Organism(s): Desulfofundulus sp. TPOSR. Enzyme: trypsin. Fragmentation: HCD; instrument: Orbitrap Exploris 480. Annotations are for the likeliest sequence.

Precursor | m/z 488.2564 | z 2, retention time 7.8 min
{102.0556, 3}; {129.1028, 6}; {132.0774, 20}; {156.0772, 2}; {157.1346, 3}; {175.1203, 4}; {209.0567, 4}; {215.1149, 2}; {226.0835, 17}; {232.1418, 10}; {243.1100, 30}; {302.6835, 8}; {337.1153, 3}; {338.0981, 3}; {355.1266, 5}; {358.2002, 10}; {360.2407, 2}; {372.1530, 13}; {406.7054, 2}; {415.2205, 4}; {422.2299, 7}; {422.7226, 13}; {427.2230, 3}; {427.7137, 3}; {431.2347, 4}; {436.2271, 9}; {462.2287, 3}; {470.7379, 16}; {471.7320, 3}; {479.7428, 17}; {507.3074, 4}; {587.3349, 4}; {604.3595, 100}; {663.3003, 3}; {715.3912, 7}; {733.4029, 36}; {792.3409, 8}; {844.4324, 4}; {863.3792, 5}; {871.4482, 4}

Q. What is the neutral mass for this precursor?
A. The neutral mass is 974.498 Da, from (m/z − 1.00728) × 2.

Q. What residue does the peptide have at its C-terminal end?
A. R, arginine.

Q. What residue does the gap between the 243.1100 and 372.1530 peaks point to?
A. Gap of 129.0430 observed, consistent with residue mass 129.0426 for glutamate (E).

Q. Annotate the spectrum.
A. 175.1203 is y1 +R | 232.1418 is y2 +G | 360.2407 is y3 +K | 507.3074 is y4 +F | 604.3595 is y5 +P | 302.6835 is y5(2+) | 733.4029 is y6 +E | 431.2347 is y7(2+) +Q | 243.1100 is b2 +NQ | 372.1530 is b3 +E | 587.3349 is y5-17 | 715.3912 is y6-18 | 358.2002 is y6-18(2+) | 844.4324 is y7-17 | 422.2299 is y7-18(2+) | 422.7226 is y7-17(2+) | 226.0835 is b2-17 | 355.1266 is b3-17 | 215.1149 is a2 | 479.7428 is precursor-17(2+) | 102.0556 is immonium E

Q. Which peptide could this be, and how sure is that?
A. NQEPFKGR
Chance of being right: 99%

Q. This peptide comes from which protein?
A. Alpha-glucan family phosphorylase (glgP, A0A6N7IS34, Desulfofundulus thermobenzoicus), residues 557 to 564; the same sequence is also encoded elsewhere (other genes: 1).

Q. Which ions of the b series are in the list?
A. b2 and b3.

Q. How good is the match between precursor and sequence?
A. Error +5.0 ppm vs. calculated m/z 488.2540.